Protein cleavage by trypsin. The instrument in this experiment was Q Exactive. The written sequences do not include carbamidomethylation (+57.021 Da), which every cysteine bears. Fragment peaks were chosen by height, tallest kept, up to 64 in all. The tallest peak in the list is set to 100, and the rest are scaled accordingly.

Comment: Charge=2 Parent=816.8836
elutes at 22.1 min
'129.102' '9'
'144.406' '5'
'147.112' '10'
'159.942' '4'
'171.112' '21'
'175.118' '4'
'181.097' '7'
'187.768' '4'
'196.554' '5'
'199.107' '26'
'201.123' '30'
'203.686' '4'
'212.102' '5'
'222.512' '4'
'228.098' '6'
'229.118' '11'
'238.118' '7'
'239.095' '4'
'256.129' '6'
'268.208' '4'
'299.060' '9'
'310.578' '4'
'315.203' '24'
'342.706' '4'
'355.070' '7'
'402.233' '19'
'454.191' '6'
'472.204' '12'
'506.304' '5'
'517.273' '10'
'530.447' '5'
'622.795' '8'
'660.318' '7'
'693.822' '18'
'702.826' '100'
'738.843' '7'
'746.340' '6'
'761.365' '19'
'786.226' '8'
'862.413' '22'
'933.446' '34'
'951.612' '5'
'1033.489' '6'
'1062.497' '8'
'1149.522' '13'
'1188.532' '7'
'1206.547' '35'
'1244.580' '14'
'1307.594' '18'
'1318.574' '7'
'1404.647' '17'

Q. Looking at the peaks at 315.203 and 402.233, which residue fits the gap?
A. The peaks are 87.030 apart, matching serine (S) with residue mass 87.032.

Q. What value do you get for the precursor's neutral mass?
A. 1631.753 Da, where the mass equals 2 times (m/z − 1.00728).

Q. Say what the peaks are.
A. [(147.112, "y1 +K"), (315.203, "y3 +PA"), (402.233, "y4 +S"), (660.318, "y6 +EE"), (761.365, "y7 +T"), (862.413, "y8 +T"), (933.446, "y9 +A"), (1062.497, "y10 +E"), (1149.522, "y11 +S"), (1206.547, "y12 +G"), (1307.594, "y13 +T"), (1404.647, "y14 +P"), (702.826, "y14²⁺"), (229.118, "b2 +VE"), (129.102, "y1-H2O"), (1188.532, "y12-H2O"), (693.822, "y14-H2O²⁺"), (201.123, "a2"), (171.112, "int PT-CO"), (181.097, "int PT-H2O"), (199.107, "int PT"), (238.118, "int PTG-H2O"), (256.129, "int PTG"), (472.204, "int PTGSE")]

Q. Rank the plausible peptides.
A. VEPTGSEATTEESPAK
Confidence in the match: 99%

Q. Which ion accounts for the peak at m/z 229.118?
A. Ion: b2. m/z: 229.118. Corresponds to the first 2 residues (VE), charge 1+.

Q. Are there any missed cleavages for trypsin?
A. Zero.

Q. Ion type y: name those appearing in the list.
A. y1, y3, y4, y6, y7, y8, y9, y10, y11, y12, y13 and y14.

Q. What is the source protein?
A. RNA helicase (IFIH1, A0A671XVW6), residues 214 to 229.